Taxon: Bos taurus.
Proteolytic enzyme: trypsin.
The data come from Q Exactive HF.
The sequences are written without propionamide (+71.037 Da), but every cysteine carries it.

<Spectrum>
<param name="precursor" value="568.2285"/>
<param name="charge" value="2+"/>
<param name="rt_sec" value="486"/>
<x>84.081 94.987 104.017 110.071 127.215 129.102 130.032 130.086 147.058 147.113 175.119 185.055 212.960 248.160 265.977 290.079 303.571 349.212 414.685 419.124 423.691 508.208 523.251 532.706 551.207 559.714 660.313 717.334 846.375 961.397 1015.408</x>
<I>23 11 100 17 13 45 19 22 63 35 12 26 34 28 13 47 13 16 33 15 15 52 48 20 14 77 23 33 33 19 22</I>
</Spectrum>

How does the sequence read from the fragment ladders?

Precursor (2+) at m/z 568.2285: neutral mass 1134.442 Da.

y-ion series, C-terminus onward, starting at 19.018 (water plus a proton):
y1 147.113: +128.095 = K
y2 248.160: +101.047 = T
y3 349.212: +101.052 = T
y4 523.251: +174.039 = C(+71.04)
y5 660.313: +137.062 = H
y6 717.334: +57.021 = G
y7 846.375: +129.041 = E
y8 961.397: +115.022 = D
The gap from the last y ion to the whole peptide (MH+) is 174.05, which corresponds to C(+71.04)

We read the b series from the N-terminus, starting from a proton (1.007):
b2 290.079: +289.072 = a gap that may be C(+71.04) + D (this step gives no order)
b3 419.124: +129.045 = E

Answer: the peptide is CDEGHCTTK, with calculated mass 1134.443 Da.

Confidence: firm
Fragment matches: 84.08 immonium K-17, 110.07 immonium H, 129.10 y1-18, 130.09 y1-17, 147.06 a1, 147.11 y1, 248.16 y2, 290.08 b2, 349.21 y3, 414.69 y7-18^2+, 419.12 b3, 423.69 y7^2+, 523.25 y4, 559.71 p-17^2+, 660.31 y5, 717.33 y6, 846.38 y7, 961.40 y8